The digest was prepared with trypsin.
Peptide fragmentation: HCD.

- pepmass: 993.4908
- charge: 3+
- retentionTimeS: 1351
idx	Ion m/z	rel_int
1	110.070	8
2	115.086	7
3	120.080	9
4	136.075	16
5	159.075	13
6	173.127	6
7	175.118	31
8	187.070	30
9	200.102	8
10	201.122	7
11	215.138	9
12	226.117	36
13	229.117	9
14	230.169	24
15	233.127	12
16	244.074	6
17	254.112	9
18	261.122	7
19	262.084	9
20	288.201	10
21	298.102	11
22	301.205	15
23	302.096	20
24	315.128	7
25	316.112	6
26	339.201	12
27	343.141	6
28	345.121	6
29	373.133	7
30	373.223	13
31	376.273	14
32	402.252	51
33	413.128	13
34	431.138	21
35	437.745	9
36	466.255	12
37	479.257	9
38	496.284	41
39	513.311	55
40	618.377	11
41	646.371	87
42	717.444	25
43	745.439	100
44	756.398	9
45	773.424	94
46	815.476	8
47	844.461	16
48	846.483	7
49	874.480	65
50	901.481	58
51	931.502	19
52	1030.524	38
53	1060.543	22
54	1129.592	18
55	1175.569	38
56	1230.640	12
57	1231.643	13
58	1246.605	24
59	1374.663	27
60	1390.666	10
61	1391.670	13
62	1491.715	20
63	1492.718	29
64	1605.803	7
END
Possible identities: {"(+229.16)-ATPFVEGEDAQITC(+57.02)TVEGAPYPQIR": 0.99}
Modifications: a TMT 6/10/11-plex tag on the N-terminus and carbamidomethylation on C14 | Elemental formula: C128[13C]4H205N32[15N]O43S | Calculated monoisotopic mass: 2977.4694 Da | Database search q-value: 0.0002 | Neutral mass: 2977.451 Da | Order not fixed by the main ion series: P3-F4, P20-Y21, P22-Q23
Fragment assignments:
  175.118 y1
  288.201 y2
  513.311 y4
  773.424 y6
  844.461 y7
  901.481 y8
  1030.524 y9
  1129.592 y10
  1230.640 y11
  1390.666 y12
  1491.715 y13
  301.205 b1
  402.252 b2
  646.371 b4
  745.439 b5
  874.480 b6
  931.502 b7
  1060.543 b8
  1175.569 b9
  1246.605 b10
  1374.663 b11
  496.284 y4-NH3
  756.398 y6-NH3
  618.377 a4
  717.444 a5
  846.483 a6
  159.075 internal EG-CO
  173.127 internal TV-CO
  187.070 internal EG
  200.102 internal AQ
  201.122 internal TV
  215.138 internal IT
  226.117 internal PQ
  229.117 internal VE
  233.127 internal PY-CO
  244.074 internal TC(+57.02)-H2O
  261.122 internal PY
  262.084 internal TC(+57.02)
  298.102 internal EGE-H2O
  302.096 internal GED
  315.128 internal DAQ
  316.112 internal EGE
  339.201 internal PQI
  373.133 internal GEDA
  431.138 internal EGED
  120.080 Imm-F
  136.075 Imm-Y
  230.169 tag ion
  1231.643 y11 isotope
  1391.670 y12 isotope
  1492.718 y13 isotope